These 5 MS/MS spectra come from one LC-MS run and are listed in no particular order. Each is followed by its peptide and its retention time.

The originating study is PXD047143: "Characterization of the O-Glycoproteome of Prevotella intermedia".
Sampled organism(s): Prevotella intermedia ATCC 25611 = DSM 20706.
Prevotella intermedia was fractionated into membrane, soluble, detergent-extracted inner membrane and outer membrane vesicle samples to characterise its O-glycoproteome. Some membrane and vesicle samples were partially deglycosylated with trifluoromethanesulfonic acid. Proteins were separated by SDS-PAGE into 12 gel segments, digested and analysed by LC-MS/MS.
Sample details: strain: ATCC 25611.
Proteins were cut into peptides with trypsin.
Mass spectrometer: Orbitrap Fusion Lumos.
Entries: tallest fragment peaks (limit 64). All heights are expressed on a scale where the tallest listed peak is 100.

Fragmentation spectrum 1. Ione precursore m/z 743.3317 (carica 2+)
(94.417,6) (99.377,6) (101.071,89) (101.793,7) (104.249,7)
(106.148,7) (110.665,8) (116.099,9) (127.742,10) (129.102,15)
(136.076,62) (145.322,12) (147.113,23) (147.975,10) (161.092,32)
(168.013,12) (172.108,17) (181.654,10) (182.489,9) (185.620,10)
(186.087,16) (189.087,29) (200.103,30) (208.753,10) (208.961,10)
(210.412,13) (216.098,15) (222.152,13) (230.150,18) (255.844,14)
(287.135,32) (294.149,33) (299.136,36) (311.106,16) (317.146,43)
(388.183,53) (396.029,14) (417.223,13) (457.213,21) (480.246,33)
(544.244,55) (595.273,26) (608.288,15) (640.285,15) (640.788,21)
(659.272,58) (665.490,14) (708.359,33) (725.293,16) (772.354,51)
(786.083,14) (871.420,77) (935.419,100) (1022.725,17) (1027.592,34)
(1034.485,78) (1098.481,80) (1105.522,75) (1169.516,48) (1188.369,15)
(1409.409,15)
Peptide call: TSQAYYIDSYM[+15.9949]K
Conf.: secure, 99%
Annotation: imm. Q = 101.07, y1-H2O = 129.10, imm. Y = 136.08, y1 = 147.11, a2 = 161.09, internal-QA-CO = 172.11, b2 = 189.09, internal-QA = 200.10, internal-SQ = 216.10, y2-CH4SO = 230.15, internal-SQA = 287.14, y2 = 294.15, b3-H2O = 299.14, internal-YM[+15.9949] = 311.11, b3 = 317.15, b4 = 388.18, y3 = 457.21, y4-CH4SO = 480.25, y4 = 544.24, y5-CH4SO = 595.27, y10-H2O^2 = 640.29, y10-H2O^2 iso1 = 640.79, y5 = 659.27, y6-CH4SO = 708.36, y6 = 772.35, y7-CH4SO = 871.42, y7 = 935.42, y8-CH4SO = 1034.49, y8 = 1098.48, y9-CH4SO = 1105.52, y9 = 1169.52
Retention time: 30.1 min

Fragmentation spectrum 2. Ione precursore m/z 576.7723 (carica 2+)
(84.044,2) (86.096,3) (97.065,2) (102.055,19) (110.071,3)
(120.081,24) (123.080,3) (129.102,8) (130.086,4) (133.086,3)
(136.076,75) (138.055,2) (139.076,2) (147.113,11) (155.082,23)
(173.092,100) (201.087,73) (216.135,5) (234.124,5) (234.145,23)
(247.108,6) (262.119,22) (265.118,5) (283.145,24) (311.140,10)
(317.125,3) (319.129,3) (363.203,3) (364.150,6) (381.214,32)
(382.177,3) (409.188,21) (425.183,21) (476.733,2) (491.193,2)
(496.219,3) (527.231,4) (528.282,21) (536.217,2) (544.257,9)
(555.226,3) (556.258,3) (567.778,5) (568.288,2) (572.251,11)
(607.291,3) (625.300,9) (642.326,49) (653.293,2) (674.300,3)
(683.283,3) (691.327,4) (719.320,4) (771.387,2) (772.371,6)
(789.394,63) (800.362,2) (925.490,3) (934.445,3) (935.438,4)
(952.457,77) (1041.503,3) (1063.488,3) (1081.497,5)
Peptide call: AEYFNFFSK
Conf.: secure, 99%
Annotation: imm. E-H2O = 84.04, imm. E = 102.06, imm. F = 120.08, y1-H2O = 129.10, y1-NH3 = 130.09, imm. Y = 136.08, y1 = 147.11, a2 = 173.09, b2 = 201.09, y2-H2O = 216.14, internal-FN-CO = 234.12, y2 = 234.15, internal-FN = 262.12, internal-YF-CO = 283.15, internal-YF = 311.14, y3-H2O = 363.20, b3 = 364.15, y3 = 381.21, internal-FFS = 382.18, internal-FNF = 409.19, internal-YFN = 425.18, y7^2 = 476.73, internal-NFFS = 496.22, y4 = 528.28, internal-FNFF = 556.26, internal-YFNF = 572.25, y5-NH3 = 625.30, y5 = 642.33, y6-H2O = 771.39, y6-NH3 = 772.37, y6 = 789.39, y7-H2O = 934.45, y7-NH3 = 935.44, y7 = 952.46, y8-H2O = 1063.49, y8 = 1081.50
Retention time: 43.3 min

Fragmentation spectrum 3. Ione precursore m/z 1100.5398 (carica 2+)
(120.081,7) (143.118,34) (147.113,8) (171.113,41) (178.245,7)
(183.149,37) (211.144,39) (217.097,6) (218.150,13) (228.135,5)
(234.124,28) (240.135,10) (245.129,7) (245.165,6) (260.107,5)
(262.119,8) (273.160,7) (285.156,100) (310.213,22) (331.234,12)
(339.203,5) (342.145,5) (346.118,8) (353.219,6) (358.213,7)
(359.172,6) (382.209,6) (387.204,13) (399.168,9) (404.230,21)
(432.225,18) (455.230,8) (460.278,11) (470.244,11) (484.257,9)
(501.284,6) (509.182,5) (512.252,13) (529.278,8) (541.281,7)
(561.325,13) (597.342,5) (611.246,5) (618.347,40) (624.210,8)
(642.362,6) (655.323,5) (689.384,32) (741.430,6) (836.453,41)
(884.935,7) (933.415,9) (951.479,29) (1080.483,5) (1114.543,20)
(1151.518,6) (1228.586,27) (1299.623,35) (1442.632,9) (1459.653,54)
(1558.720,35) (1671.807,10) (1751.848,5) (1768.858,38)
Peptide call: GLNFPIVC[+57.0215]ANYDFAGTELAK
Conf.: secure, 99%
Annotation: imm. F = 120.08, a2 = 143.12, y1 = 147.11, b2 = 171.11, internal-PI-CO = 183.15, internal-PI = 211.14, y2 = 218.15, internal-LN = 228.14, internal-NF-CO = 234.12, internal-FP = 245.13, internal-VC[+57.0215] = 260.11, internal-NF = 262.12, b3 = 285.16, internal-PIV = 310.21, y3 = 331.23, internal-C[+57.0215]AN = 346.12, internal-FPI = 358.21, internal-NFP = 359.17, a4 = 404.23, b4 = 432.23, y4 = 460.28, internal-PIVC[+57.0215] = 470.24, a5 = 501.28, internal-C[+57.0215]ANY = 509.18, b5-NH3 = 512.25, b5 = 529.28, internal-PIVC[+57.0215]A = 541.28, y5 = 561.33, y6 = 618.35, b6 = 642.36, internal-PIVC[+57.0215]AN = 655.32, y7 = 689.38, b7 = 741.43, y8 = 836.45, y16^2 = 884.94, y9 = 951.48, y10 = 1114.54, y11 = 1228.59, y12 = 1299.62, y13-NH3 = 1442.63, y13 = 1459.65, y14 = 1558.72, y15 = 1671.81, y16-NH3 = 1751.85, y16 = 1768.86
Retention time: 51.9 min

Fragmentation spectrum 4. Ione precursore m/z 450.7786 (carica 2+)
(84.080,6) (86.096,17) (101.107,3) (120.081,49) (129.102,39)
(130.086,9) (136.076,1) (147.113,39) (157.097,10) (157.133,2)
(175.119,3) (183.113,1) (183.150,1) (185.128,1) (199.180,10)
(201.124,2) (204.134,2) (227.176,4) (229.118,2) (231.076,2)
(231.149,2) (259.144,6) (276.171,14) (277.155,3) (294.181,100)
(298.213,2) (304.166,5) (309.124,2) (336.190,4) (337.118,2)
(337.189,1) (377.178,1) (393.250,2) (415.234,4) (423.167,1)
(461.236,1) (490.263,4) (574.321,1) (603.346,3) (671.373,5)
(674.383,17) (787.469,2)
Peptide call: IIAILSDR
Conf.: secure, 99%
Annotation: imm. L/I = 86.10, y1 = 175.12, a2 = 199.18, b2 = 227.18, b3 = 298.21, y3 = 377.18, y4 = 490.26, y5 = 603.35, y6 = 674.38, y7 = 787.47
Retention time: 36.1 min

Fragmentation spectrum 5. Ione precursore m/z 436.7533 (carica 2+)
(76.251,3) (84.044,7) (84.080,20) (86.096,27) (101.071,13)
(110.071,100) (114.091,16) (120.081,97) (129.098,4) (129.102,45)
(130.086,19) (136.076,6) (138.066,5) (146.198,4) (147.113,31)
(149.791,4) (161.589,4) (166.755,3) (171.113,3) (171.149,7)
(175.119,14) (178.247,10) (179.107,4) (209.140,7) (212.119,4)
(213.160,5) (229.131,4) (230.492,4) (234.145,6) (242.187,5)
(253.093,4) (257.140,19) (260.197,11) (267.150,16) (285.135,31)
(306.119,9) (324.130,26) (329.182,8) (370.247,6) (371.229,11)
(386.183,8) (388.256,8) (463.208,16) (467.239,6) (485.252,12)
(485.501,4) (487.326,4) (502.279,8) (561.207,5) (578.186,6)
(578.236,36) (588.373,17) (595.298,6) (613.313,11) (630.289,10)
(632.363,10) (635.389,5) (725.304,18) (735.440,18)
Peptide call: HFTVQLK
Conf.: secure, 99%
Annotation: imm. Q-NH3 = 84.04, imm. K-NH3 = 84.08, imm. L/I = 86.10, imm. Q = 101.07, imm. H = 110.07, imm. F = 120.08, y1-H2O = 129.10, y1-NH3 = 130.09, y1 = 147.11, y2-H2O = 242.19, a2 = 257.14, y2 = 260.20, b2 = 285.14, internal-TVQ = 329.18, y3-H2O = 370.25, y3-NH3 = 371.23, b3 = 386.18, y3 = 388.26, b4-H2O = 467.24, b4 = 485.25, y4 = 487.33, y5 = 588.37, b5-H2O = 595.30, b5 = 613.31, y6 = 735.44
Retention time: 24.8 min